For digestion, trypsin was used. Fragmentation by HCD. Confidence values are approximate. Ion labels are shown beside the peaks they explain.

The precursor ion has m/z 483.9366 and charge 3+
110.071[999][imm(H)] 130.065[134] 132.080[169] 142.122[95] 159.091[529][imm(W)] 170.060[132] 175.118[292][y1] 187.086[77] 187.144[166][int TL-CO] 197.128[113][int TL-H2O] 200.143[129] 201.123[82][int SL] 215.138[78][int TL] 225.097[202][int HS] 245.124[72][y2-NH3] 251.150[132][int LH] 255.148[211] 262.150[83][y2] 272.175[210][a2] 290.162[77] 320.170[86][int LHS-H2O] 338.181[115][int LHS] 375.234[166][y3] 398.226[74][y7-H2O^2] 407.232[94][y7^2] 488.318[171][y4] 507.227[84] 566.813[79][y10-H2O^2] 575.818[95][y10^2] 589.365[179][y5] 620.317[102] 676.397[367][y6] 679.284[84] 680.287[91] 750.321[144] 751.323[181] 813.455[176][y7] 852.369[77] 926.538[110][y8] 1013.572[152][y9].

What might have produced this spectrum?
WLHSLHSTLLSR, near certain

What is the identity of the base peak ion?
The peak at m/z 110.071 belongs to imm(H), i.e. the immonium ion of histidine.

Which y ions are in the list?
y1, y2, y3, y4, y5, y6, y7, y8, y9 and y10.